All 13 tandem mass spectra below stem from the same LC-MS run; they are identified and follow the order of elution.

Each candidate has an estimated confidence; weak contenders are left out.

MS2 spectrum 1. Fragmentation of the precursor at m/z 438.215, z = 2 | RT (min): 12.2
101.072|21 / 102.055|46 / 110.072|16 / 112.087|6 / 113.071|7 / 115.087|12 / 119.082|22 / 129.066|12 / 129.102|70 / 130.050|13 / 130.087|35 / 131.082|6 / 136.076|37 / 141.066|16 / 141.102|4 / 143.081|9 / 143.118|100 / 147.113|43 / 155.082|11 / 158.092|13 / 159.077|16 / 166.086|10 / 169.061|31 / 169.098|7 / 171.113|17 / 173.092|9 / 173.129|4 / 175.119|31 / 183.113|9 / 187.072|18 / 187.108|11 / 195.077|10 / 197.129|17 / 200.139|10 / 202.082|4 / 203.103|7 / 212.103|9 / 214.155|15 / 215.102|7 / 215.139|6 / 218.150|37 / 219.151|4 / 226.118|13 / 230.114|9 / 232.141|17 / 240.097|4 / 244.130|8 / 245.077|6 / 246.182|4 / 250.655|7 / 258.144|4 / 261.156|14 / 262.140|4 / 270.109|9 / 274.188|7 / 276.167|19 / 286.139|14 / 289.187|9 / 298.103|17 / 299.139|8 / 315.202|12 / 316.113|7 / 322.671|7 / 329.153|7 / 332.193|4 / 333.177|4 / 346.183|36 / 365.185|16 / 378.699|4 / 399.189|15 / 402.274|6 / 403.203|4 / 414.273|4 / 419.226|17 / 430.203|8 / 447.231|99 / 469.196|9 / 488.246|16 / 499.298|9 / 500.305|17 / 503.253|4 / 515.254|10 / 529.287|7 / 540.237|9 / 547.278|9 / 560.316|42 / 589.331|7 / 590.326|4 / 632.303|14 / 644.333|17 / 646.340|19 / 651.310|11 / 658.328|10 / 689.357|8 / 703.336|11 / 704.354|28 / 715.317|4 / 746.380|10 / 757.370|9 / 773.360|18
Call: EGELTNGR
Assignment confidence: very strong, 99%
Fragment ions:
y(1): 175.119
y(2): 232.141
y(3): 346.183
y(4): 447.231
y(5): 560.316
y(6): 689.357
y(7): 746.380
b(2): 187.072
b(3): 316.113
y(1)-NH3: 158.092
y(3)-NH3: 329.153
y(4)-NH3: 430.203
b(2)-H2O: 169.061
b(3)-H2O: 298.103
a(1): 102.055
a(2): 159.077
imm(R-NH3): 112.087

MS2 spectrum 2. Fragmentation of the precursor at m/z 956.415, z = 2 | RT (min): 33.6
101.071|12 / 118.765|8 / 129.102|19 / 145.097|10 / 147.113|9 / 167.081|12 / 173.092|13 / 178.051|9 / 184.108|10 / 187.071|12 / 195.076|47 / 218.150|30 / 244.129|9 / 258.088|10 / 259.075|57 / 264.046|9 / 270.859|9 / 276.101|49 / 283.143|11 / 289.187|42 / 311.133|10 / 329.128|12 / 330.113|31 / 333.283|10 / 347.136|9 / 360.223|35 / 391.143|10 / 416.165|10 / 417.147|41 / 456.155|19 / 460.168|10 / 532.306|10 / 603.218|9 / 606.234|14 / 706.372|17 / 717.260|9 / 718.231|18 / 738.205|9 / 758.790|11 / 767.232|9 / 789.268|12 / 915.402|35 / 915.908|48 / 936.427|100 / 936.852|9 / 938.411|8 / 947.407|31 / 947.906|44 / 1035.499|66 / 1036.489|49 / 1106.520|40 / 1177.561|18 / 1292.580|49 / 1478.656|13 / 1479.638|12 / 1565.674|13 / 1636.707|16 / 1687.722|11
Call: QM(+15.99)ASGEDAAVDDSSTAAAAK
Assignment confidence: very strong, 99%
Fragment ions:
y(1): 147.113
y(2): 218.150
y(3): 289.187
y(4): 360.223
y(6): 532.306
y(8): 706.372
y(10): 936.427
y(11): 1035.499
y(12): 1106.520
y(13): 1177.561
y(14): 1292.580
y(16): 1478.656
y(17): 1565.674
y(18): 1636.707
b(2): 276.101
b(3): 347.136
y(1)-H2O: 129.102
b(2)-H2O: 258.088
b(2)-NH3: 259.075
b(3)-H2O: 329.128
b(3)-NH3: 330.113
b(4)-H2O: 416.165
b(4)-NH3: 417.147
b(6)-NH3: 603.218
b(7)-H2O: 717.260
b(7)-NH3: 718.231
b(8)-NH3: 789.268
a(1): 101.071
prec-H2O(2+): 947.407
prec-NH3(2+): 947.906
internal TA-CO: 145.097
internal TA: 173.092
internal GE: 187.071
internal TAA: 244.129
internal DSST: 391.143

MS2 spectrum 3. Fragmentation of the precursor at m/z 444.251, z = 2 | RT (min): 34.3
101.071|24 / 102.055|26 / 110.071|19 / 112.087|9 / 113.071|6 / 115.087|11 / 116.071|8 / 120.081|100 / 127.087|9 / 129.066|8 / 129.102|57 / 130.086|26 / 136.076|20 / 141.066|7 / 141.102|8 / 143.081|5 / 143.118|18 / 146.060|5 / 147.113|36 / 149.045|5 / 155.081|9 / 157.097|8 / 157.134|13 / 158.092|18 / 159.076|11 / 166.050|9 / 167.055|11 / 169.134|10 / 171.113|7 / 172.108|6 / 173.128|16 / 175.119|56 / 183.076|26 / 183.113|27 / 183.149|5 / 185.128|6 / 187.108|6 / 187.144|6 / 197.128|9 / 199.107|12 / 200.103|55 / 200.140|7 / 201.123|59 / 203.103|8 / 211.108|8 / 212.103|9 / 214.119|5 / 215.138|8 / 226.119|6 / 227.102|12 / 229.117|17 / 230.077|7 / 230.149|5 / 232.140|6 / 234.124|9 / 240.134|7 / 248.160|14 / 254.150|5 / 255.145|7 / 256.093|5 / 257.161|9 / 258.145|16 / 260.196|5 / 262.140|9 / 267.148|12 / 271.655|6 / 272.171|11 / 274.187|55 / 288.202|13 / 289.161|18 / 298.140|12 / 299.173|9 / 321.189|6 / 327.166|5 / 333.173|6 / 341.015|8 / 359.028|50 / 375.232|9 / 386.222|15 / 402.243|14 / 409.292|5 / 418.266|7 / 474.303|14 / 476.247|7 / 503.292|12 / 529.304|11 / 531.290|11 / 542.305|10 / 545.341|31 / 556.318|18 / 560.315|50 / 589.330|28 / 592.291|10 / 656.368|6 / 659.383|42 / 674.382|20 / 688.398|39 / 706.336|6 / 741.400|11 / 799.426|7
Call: EVVGTLGGR
Assignment confidence: very strong, 99%
Fragment ions:
y(1): 175.119
y(2): 232.140
y(3): 289.161
y(4): 402.243
y(5): 503.292
y(6): 560.315
y(7): 659.383
b(2): 229.117
b(7): 656.368
y(1)-NH3: 158.092
y(6)-H2O: 542.305
y(6)-H2O(2+): 271.655
y(7)-H2O(2+): 321.189
b(2)-H2O: 211.108
a(1): 102.055
a(2): 201.123
internal VGT-H2O: 240.134
internal VGT: 258.145
imm(R-NH3): 112.087

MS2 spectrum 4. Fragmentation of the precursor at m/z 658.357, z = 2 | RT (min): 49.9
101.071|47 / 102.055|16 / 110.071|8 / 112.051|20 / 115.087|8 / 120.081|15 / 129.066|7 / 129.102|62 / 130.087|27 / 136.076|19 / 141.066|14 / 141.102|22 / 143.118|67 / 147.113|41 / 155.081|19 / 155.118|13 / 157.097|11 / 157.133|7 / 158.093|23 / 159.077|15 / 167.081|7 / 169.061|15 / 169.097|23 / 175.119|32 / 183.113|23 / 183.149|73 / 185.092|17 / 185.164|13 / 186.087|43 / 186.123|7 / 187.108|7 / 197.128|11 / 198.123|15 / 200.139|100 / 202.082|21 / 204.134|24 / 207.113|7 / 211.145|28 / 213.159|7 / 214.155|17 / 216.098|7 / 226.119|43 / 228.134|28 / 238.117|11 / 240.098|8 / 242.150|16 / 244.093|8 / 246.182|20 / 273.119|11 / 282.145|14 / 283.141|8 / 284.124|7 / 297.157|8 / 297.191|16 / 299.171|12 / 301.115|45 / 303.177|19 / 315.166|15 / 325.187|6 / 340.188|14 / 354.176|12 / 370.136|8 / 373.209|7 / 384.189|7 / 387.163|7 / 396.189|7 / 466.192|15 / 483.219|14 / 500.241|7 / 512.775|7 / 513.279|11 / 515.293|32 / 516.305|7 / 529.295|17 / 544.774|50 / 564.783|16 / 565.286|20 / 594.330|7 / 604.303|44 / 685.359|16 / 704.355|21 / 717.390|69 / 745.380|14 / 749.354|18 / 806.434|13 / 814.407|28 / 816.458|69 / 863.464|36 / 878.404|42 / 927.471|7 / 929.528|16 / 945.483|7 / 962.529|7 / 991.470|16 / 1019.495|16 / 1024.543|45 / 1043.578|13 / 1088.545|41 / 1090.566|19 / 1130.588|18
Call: ANSNLVLTAEQR
Assignment confidence: strong, 90%
Fragment ions:
y(1): 175.119
y(2): 303.177
y(5): 604.303
y(6): 717.390
y(7): 816.458
y(8): 929.528
y(9): 1043.578
b(2): 186.087
b(3): 273.119
b(4): 387.163
b(5): 500.241
b(2)-NH3: 169.061
b(4)-NH3: 370.136
b(5)-NH3: 483.219
a(2): 158.093
imm(Q): 101.071
imm(E): 102.055

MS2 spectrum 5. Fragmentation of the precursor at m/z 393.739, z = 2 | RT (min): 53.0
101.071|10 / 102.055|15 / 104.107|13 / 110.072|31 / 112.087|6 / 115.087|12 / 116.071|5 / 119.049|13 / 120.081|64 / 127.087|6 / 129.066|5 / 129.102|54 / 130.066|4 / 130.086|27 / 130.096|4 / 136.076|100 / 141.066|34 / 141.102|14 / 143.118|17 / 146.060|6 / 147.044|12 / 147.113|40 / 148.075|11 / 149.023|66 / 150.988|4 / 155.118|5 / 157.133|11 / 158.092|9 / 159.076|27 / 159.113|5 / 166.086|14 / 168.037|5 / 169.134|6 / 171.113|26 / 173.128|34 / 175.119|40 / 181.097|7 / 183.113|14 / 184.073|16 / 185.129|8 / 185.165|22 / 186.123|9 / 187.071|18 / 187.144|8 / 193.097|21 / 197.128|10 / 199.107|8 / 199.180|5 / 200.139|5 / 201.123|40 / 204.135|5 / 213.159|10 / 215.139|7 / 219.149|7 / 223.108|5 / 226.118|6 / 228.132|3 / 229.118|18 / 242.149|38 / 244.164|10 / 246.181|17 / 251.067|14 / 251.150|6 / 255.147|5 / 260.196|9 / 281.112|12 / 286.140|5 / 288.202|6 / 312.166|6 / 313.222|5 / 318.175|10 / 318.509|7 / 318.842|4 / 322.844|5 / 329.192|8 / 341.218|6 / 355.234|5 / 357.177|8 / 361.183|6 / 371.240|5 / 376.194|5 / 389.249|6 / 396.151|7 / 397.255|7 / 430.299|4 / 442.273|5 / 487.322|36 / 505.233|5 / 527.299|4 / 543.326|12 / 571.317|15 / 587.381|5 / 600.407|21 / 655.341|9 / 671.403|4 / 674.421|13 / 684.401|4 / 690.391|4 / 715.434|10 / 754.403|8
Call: ADIGALVK
Assignment confidence: very strong, 99%
Fragment ions:
y(1): 147.113
y(2): 246.181
y(4): 430.299
y(5): 487.322
y(5)(2+): 244.164
y(6): 600.407
y(7): 715.434
b(2): 187.071
b(4): 357.177
y(1)-H2O: 129.102
y(1)-NH3: 130.086
a(2): 159.076

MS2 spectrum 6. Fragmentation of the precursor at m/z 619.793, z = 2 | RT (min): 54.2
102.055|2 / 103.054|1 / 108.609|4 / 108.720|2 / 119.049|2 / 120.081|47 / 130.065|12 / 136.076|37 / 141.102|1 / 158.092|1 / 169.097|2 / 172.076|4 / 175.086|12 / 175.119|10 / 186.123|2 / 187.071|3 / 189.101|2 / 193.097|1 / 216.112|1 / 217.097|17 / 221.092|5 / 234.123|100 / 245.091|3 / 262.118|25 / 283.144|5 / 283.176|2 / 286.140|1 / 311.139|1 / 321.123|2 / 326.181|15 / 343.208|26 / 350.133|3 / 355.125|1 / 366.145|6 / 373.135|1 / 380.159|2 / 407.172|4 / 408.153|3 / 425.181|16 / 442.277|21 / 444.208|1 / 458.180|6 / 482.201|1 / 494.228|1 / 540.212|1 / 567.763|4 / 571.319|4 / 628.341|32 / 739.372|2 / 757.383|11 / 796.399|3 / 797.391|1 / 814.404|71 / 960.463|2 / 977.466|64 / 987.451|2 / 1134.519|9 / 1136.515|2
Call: NFYGEGEVPAR
Assignment confidence: very strong, 99%
Fragment ions:
y(1): 175.119
y(3): 343.208
y(4): 442.277
y(5): 571.319
y(6): 628.341
y(7): 757.383
y(8): 814.404
y(9): 977.466
b(2): 262.118
b(3): 425.181
b(4): 482.201
y(1)-NH3: 158.092
y(3)-NH3: 326.181
y(7)-H2O: 739.372
y(8)-H2O: 796.399
b(2)-NH3: 245.091
b(3)-H2O: 407.172
b(3)-NH3: 408.153
a(2): 234.123
internal PA-CO: 141.102
internal PA: 169.097
internal GE: 187.071
internal YG-CO: 193.097
internal YG: 221.092
internal FY-CO: 283.144
internal GEV: 286.140
internal FY: 311.139
internal YGE: 350.133
internal GEGE: 373.135
imm(E): 102.055
imm(F): 120.081
imm(Y): 136.076

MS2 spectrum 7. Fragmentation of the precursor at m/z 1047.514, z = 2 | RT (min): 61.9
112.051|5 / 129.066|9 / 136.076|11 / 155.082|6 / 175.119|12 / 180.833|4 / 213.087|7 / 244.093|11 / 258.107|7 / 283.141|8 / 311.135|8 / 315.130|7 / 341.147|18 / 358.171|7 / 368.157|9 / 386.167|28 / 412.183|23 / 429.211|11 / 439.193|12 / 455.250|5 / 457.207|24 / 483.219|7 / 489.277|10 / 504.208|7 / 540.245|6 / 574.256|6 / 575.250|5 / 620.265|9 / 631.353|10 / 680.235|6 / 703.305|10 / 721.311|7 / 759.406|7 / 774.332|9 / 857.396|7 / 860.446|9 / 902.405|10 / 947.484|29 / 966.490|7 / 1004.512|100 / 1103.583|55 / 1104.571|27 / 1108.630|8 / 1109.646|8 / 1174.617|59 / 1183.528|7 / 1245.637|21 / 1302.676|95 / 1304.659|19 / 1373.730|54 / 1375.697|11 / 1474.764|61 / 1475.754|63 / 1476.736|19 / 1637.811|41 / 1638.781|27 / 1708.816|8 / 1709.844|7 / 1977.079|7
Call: AGEGAAYTAGAAVGSTQAATGGVR
Assignment confidence: very strong, 99%
Fragment ions:
y(1): 175.119
y(5): 489.277
y(7): 631.353
y(8): 759.406
y(9): 860.446
y(10): 947.484
y(11): 1004.512
y(12): 1103.583
y(13): 1174.617
y(14): 1245.637
y(15): 1302.676
y(16): 1373.730
y(17): 1474.764
y(18): 1637.811
b(2): 129.066
b(3): 258.107
b(4): 315.130
b(5): 386.167
b(6): 457.207
b(7): 620.265
b(8): 721.311
b(5)-H2O: 368.157
b(6)-H2O: 439.193
b(8)-H2O: 703.305
b(9)-H2O: 774.332
b(11)-H2O: 902.405
a(5): 358.171
a(6): 429.211
internal GEG: 244.093
imm(Y): 136.076

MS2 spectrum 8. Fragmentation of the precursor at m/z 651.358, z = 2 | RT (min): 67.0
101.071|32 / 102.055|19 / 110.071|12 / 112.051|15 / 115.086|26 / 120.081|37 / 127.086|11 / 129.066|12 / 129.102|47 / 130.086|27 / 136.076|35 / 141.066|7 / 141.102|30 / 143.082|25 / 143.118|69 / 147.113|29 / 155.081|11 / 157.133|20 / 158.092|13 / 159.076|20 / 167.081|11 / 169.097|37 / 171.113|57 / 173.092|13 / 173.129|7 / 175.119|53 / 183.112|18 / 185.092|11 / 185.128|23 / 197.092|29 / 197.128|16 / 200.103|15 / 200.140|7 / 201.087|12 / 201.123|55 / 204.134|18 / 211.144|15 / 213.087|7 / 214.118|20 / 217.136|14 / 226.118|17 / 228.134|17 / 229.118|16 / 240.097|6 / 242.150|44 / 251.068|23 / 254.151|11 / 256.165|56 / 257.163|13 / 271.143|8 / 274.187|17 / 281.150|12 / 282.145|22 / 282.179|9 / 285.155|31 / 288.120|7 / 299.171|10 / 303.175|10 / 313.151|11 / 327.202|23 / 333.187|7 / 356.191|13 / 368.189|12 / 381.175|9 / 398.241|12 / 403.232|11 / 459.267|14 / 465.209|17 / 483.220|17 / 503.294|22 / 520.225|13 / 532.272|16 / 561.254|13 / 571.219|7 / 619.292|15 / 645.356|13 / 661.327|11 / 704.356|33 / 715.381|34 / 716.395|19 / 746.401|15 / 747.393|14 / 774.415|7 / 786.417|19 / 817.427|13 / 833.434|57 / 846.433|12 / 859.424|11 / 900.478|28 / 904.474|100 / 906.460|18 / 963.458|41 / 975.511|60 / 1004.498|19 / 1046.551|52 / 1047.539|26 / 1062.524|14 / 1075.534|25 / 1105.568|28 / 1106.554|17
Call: AAIAAASTLEEVR
Assignment confidence: very strong, 99%
Fragment ions:
y(1): 175.119
y(2): 274.187
y(3): 403.232
y(4): 532.272
y(5): 645.356
y(6): 746.401
y(7): 833.434
y(8): 904.474
y(9): 975.511
y(10): 1046.551
b(2): 143.082
b(3): 256.165
b(4): 327.202
b(5): 398.241
y(1)-NH3: 158.092
y(2)-NH3: 257.163
a(2): 115.086
internal AAA: 214.118
imm(E): 102.055

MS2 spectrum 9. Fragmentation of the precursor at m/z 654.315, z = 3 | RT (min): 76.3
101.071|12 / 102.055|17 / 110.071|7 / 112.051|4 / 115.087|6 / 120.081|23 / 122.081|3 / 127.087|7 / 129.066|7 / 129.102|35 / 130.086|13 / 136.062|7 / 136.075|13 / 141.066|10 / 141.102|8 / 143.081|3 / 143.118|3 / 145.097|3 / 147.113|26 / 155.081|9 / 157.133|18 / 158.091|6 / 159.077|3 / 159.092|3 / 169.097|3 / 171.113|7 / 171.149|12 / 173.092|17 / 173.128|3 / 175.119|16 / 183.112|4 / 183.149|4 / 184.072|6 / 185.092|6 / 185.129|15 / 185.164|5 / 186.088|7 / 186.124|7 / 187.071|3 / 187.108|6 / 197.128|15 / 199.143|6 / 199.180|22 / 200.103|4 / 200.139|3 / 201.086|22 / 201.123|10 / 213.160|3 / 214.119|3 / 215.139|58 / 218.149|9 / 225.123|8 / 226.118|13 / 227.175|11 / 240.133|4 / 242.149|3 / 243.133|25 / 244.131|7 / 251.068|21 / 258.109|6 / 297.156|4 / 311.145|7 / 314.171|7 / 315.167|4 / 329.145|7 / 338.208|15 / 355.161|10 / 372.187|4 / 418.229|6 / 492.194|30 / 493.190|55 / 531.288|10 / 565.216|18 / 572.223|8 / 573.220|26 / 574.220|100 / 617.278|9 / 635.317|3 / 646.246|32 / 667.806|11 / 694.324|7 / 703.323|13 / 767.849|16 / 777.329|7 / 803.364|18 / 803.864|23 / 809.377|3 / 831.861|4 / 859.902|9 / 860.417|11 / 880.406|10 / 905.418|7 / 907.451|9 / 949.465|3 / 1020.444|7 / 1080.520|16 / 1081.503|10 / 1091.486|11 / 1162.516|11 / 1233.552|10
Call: ELLAEATAAADKEDDEAAK
Assignment confidence: very strong, 99%
Fragment ions:
y(1): 147.113
y(2): 218.149
y(3)(2+): 145.097
y(4): 418.229
y(7): 777.329
y(8): 905.418
y(9): 1020.444
y(10): 1091.486
y(11): 1162.516
y(12): 1233.552
y(12)(2+): 617.278
y(13)(2+): 667.806
y(14)(2+): 703.323
y(15)(2+): 767.849
y(16)(2+): 803.364
y(17)(2+): 859.902
b(2): 243.133
y(1)-H2O: 129.102
y(1)-NH3: 130.086
y(2)-H2O: 200.139
y(2)-NH3: 201.123
y(14)-H2O(2+): 694.324
y(18)-H2O(2+): 907.451
b(2)-H2O: 225.123
b(3)-H2O: 338.208
a(1): 102.055
a(2): 215.139
internal AAA: 214.119
internal ATA-H2O: 226.118
internal ATA: 244.131
internal AAD: 258.109
internal LAE: 314.171
internal ADK: 315.167
internal AAAD: 329.145
y(16)(2+) 13C: 803.864

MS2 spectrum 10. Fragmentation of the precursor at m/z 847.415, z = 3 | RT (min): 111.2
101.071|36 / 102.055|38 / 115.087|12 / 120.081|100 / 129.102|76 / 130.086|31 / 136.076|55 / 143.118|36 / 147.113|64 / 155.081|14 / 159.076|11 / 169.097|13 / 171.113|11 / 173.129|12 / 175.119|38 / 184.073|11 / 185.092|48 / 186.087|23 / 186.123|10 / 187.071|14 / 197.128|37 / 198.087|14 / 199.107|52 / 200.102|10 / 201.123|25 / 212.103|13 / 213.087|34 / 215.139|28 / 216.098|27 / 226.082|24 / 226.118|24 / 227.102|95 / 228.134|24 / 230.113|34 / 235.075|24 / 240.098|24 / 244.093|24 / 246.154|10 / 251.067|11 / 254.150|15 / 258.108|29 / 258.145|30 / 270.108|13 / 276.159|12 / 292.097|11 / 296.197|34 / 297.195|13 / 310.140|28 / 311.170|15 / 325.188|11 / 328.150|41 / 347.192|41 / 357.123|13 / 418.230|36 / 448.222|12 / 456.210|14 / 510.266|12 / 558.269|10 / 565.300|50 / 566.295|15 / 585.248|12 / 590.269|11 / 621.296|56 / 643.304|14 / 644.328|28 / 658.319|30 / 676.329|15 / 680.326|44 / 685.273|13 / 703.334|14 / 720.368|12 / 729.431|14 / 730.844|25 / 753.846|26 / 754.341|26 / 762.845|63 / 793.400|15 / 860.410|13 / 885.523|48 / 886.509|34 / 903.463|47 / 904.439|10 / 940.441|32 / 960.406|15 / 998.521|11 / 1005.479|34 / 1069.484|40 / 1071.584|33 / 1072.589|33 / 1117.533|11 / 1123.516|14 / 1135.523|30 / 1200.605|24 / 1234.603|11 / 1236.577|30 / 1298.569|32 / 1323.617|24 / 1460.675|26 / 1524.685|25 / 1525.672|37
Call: ITVAGSM(+15.99)IGGIPETQEM(+15.99)LDFAAEK
Assignment confidence: very strong, 99%
Fragment ions:
y(1): 147.113
y(2): 276.159
y(3): 347.192
y(4): 418.230
y(5): 565.300
y(6): 680.326
y(7): 793.400
y(8): 940.441
y(9): 1069.484
y(11): 1298.569
y(13): 1524.685
y(13)(2+): 762.845
b(2): 215.139
b(7): 676.329
b(10): 903.463
y(1)-H2O: 129.102
y(1)-NH3: 130.086
y(2)-H2O: 258.145
y(10)-H2O(2+): 590.269
y(13)-CH4SO(2+): 730.844
y(13)-H2O(2+): 753.846
y(13)-NH3(2+): 754.341
b(2)-H2O: 197.128
b(3)-H2O: 296.197
b(7)-H2O: 658.319
b(11)-H2O: 998.521
internal AGS-H2O: 198.087
internal AGS: 216.098
internal VAG: 228.134
internal GSM(+15.99): 292.097
internal PET-H2O: 310.140
internal GGIP: 325.188
internal PET: 328.150
internal PETQ: 456.210
internal PETQE: 585.248
imm(Q): 101.071
imm(E): 102.055
imm(F): 120.081

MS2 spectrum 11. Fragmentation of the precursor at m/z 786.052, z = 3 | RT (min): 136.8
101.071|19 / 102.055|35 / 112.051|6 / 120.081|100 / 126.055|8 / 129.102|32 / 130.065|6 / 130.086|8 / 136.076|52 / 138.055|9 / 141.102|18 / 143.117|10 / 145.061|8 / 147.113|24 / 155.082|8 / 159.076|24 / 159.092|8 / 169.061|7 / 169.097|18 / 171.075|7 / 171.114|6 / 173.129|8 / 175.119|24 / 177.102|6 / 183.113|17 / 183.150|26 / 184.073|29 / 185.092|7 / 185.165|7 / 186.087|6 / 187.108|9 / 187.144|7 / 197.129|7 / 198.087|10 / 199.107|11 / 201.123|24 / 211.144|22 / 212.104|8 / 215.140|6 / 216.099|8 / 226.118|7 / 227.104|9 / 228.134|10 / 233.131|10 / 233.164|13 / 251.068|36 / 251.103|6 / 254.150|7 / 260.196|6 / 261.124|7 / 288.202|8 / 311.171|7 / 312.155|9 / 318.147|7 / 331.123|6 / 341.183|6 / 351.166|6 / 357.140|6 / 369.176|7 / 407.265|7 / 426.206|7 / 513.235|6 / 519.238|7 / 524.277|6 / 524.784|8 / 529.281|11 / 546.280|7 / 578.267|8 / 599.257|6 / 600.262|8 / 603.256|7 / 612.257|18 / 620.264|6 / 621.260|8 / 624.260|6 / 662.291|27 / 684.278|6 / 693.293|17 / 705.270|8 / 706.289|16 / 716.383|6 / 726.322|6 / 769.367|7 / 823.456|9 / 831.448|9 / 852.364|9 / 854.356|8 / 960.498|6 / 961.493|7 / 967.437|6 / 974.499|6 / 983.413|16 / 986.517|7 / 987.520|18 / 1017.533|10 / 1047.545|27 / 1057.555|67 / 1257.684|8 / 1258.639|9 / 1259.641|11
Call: (-17.03)-QVTGGDDLTINTTPEATIEELR
Assignment confidence: strong, 90%
Fragment ions:
y(1): 175.119
y(2): 288.202
y(4): 546.280
y(7): 831.448
y(8): 960.498
y(9): 1057.555
y(9)(2+): 529.281
y(11): 1259.641
b(3): 312.155
b(4): 369.176
b(5): 426.206
b(4)-H2O: 351.166
b(9)-H2O: 852.364
a(2): 183.113
a(4): 341.183
imm(Q): 101.071
imm(E): 102.055

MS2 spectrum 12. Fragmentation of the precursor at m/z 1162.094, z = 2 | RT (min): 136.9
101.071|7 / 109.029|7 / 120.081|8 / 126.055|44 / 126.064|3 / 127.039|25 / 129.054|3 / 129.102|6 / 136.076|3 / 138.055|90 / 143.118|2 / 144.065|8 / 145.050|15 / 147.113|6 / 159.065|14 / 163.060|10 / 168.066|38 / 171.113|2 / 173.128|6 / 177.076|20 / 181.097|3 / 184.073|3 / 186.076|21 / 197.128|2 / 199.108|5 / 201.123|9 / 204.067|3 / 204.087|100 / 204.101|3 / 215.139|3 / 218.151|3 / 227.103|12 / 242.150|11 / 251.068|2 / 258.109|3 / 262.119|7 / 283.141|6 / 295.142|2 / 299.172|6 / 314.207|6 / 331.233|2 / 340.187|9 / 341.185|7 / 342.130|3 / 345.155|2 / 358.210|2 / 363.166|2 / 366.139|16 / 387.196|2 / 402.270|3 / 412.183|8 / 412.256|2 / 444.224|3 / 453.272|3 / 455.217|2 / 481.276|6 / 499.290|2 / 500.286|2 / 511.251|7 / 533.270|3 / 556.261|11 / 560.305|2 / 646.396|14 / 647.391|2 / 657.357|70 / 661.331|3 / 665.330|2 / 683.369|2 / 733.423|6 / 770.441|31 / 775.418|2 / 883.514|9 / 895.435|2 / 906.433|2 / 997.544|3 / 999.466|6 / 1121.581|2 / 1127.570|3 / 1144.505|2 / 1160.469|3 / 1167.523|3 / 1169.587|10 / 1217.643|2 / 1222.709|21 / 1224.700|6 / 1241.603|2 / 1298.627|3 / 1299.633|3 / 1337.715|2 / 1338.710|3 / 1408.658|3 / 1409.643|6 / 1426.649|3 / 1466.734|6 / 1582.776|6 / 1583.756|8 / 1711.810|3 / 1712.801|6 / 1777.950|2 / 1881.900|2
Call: SLLQGIEGVQEGDYTSPFALAK
Assignment confidence: strong, 90%
Fragment ions:
y(1): 147.113
y(2): 218.151
y(3): 331.233
y(4): 402.270
y(6): 646.396
y(7): 733.423
y(9): 997.544
y(11): 1169.587
y(12): 1298.627
y(15): 1582.776
y(16): 1711.810
y(18): 1881.900
b(2): 201.123
b(3): 314.207
b(5): 499.290
y(1)-H2O: 129.102
y(13)-H2O: 1408.658
y(13)-NH3: 1409.643
b(5)-H2O: 481.276
a(2): 173.128
imm(Q): 101.071
imm(F): 120.081
imm(Y): 136.076
y(12) 13C: 1299.633
y(16) 13C: 1712.801

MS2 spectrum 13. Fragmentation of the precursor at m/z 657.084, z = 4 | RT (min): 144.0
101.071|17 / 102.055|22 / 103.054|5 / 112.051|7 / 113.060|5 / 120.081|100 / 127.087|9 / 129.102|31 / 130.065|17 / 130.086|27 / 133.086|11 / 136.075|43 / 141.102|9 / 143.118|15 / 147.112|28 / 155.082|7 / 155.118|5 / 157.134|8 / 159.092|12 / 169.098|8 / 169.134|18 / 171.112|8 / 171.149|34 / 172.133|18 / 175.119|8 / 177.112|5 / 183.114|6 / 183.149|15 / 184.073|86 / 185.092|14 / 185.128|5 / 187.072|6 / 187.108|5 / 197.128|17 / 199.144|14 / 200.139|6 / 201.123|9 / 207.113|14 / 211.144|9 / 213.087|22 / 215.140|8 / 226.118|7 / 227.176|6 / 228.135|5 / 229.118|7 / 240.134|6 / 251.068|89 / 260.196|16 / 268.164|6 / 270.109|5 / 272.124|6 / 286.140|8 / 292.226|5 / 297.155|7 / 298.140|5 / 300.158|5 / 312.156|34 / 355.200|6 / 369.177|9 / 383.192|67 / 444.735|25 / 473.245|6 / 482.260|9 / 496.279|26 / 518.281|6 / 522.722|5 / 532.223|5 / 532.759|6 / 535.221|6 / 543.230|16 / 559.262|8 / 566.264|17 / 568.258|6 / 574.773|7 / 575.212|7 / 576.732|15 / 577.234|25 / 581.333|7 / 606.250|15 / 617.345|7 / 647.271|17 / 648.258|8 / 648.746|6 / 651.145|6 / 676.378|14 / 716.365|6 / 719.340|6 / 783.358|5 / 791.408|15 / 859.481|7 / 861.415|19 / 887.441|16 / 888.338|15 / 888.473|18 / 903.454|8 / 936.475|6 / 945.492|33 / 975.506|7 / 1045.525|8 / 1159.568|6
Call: VVPVDAIPDGWM(+15.99)GLDVGPDSSELIK
Assignment confidence: strong, 90%
Fragment ions:
y(1): 147.112
y(2): 260.196
y(6): 676.378
y(7): 791.408
y(8): 888.473
y(8)(2+): 444.735
y(9): 945.492
y(9)(2+): 473.245
y(11): 1159.568
b(2): 199.144
b(6): 581.333
y(1)-H2O: 129.102
y(1)-NH3: 130.086
a(2): 171.149
imm(E): 102.055
imm(W): 159.092

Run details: Origin (species): Chlorella vulgaris. The protease used was trypsin. Acquired on Q Exactive with HCD.